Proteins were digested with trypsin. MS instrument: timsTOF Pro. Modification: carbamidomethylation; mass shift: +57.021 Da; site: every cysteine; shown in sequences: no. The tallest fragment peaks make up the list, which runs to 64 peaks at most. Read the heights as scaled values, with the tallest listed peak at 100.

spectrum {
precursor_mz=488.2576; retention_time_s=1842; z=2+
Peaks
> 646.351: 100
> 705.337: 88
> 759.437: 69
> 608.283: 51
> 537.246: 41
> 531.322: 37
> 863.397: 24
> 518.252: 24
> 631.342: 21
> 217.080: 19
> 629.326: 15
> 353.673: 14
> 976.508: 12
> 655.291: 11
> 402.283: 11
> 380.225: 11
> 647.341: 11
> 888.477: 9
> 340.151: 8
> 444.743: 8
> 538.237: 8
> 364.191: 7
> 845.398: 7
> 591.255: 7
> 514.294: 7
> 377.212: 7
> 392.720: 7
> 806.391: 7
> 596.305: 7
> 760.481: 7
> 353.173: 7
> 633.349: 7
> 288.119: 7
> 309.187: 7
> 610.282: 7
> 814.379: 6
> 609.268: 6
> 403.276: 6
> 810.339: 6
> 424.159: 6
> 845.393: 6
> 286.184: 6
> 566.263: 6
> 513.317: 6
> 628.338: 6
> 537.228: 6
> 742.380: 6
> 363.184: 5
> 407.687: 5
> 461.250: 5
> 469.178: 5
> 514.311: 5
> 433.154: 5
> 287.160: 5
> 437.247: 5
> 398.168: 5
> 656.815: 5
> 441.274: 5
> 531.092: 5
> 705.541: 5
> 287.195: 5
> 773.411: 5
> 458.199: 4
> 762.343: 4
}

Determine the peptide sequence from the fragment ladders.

Neutral mass 974.501 Da (precursor m/z 488.2576, 2+).

y ions in order from the C-terminus, measured from water plus a proton (19.018):
y 402.283: +383.265 = a gap that this step does not resolve
y 531.322: +129.039 = E
y 646.351: +115.029 = D
y 759.437: +113.086 = L/I
y 888.477: +129.040 = E
Delta mass, final y ion to intact peptide (MH+): 87.03 = S

These steps get as far as SELDE(383.265 Da), leaving the gaps open. L = Leu or Ile.

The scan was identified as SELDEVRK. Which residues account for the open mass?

383.265: VRK, 383.264 by calculation
The peptide's calculated mass is 974.503 Da.

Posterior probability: 0.99
Peaks accounted for: 646.351 [y5+], 759.437 [y6+], 531.322 [y4+], 217.080 [b2+], 629.326 [y5-NH3+], 655.291 [b6-H2O+], 402.283 [y3+], 380.225 [y6++], 888.477 [y7+], 444.743 [y7++], 514.294 [y4-NH3+], 286.184 [y2-NH3+], 513.317 [y4-H2O+], 628.338 [y5-H2O+]
Likely co-fragmented peptide: LGTPACTTR/2 at m/z 488.75, with 377.212 [y3+], 537.246 [y4+], 608.283 [y5+], 705.337 [y6+]